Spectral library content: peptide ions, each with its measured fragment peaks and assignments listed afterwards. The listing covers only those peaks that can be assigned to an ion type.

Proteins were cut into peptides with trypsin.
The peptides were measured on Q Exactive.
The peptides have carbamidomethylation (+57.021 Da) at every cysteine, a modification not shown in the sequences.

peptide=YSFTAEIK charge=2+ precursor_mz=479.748
120.081	296	imm F
129.102	243	y1-H2O
130.086	77	y1-NH3
136.076	999	imm Y
147.113	148	y1
173.092	35	int TA
201.087	30	int AE
215.140	82	int EI-CO
223.108	229	a2
243.136	25	int EI
251.102	55	b2
260.197	136	y2
302.134	64	int TAE
371.228	28	y3-H2O
449.201	49	int FTAE
460.277	62	y4
561.322	71	y5
708.391	101	y6
795.423	100	y7
Match confidence: 99%

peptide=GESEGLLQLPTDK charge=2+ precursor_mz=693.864
129.103	333	y1-H2O
130.086	127	y1-NH3
147.113	241	y1
159.077	243	a2
187.072	438	b2
256.093	165	b3-H2O
262.139	134	y2
274.103	289	b3
300.157	77	int EGL
314.135	87	int PTD
355.234	63	int LLQ
363.189	70	y3
385.135	78	b4-H2O
442.229	109	y4-H2O
460.241	999	y4
573.327	216	y5
684.361	86	y6-NH3
701.383	106	y6
814.470	262	y7
984.578	214	y9
Match confidence: 90%

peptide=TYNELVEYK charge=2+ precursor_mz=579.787
129.102	103	y1-H2O
130.087	57	y1-NH3
136.076	288	imm Y
147.113	95	y1
185.165	10	int LV-CO
213.160	26	int LV
216.098	29	int NE-CO
226.082	15	int NE-H2O
229.118	36	int VE
237.123	999	a2
243.133	13	int EL
244.093	114	int NE
247.107	27	b2-H2O
265.118	103	b2
278.114	31	int YN
292.165	13	y2-H2O
310.176	170	y2
342.202	37	int ELV
357.177	121	int NEL
407.155	13	int YNE
421.207	91	y3-H2O
439.218	73	y3
456.244	34	int NELV
538.288	60	y4
651.368	60	y5
780.411	39	y6
877.426	32	y7-NH3
894.457	137	y7
Match confidence: 99%

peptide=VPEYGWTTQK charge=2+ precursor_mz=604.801
129.102	727	y1-H2O
130.087	267	y1-NH3
136.076	778	imm Y
147.113	539	y1
159.092	50	imm W
169.133	328	a2
197.129	301	b2
199.108	861	int PE-CO
227.103	999	int PE
230.115	43	int TQ
257.163	69	y2-H2O
258.145	174	y2-NH3
275.172	139	y2
326.171	139	b3
376.219	242	y3
390.166	184	int PEY
447.188	42	int PEYG
477.268	238	y4
633.268	69	int PEYGW
663.342	64	y5
720.368	353	y6
883.431	661	y7
995.441	41	y8-NH3
1012.475	385	y8
1109.522	177	y9
Match confidence: 99%

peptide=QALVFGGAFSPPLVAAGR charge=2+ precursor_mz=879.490
120.081	398	imm F
143.118	41	int VA-CO
157.133	82	int AL-CO
158.092	75	y1-NH3
171.112	67	int VA
172.109	138	a2
175.119	305	y1
182.093	116	b2-H2O
183.077	59	b2-NH3
183.149	85	int PL-CO
185.091	75	int SP
185.129	125	int AL
185.164	72	int LV-CO
200.103	502	b2
211.144	78	int PL
213.159	40	int LV
232.140	76	y2
262.119	39	int FGG
276.133	62	int GAF
284.196	85	int ALV
285.192	163	a3
295.177	191	b3-H2O
296.160	203	b3-NH3
303.176	67	y3
313.187	999	b3
374.214	162	y4
384.260	82	a4
394.246	161	b4-H2O
395.230	201	b4-NH3
412.256	166	b4
473.286	39	y5
542.292	80	b5-NH3
683.416	68	y7
780.475	610	y8
867.505	370	y9
1014.575	363	y10
1085.606	170	y11
1142.635	276	y12
1199.654	819	y13
1346.722	940	y14
1445.793	219	y15
Match confidence: 99%

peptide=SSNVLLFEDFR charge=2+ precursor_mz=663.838
120.081	117	imm F
147.076	58	a2
157.061	44	b2-H2O
158.093	24	y1-NH3
175.071	101	b2
175.119	182	y1
185.165	17	int VL-CO
186.124	241	int NV-CO
199.181	37	int LL-CO
202.082	81	int SN
213.159	21	int VL
214.119	119	int NV
227.174	19	int LL
233.166	24	int LF-CO
261.119	52	a3
261.159	20	int LF
271.104	82	b3-H2O
277.119	20	int FE
289.114	399	b3
301.151	54	int SNV
305.161	76	y2-NH3
322.187	999	y2
327.202	45	int NVL
360.187	188	a4
370.171	49	b4-H2O
371.156	18	b4-NH3
388.182	263	b4
392.143	62	int FED
420.184	13	y3-NH3
437.212	98	y3
473.269	35	a5
484.242	23	b5-NH3
501.267	45	b5
549.229	14	y4-NH3
566.256	70	y4
696.293	14	y5-NH3
713.327	395	y5
826.409	493	y6
939.493	590	y7
1038.556	97	y8
1152.606	41	y9
Match confidence: 99%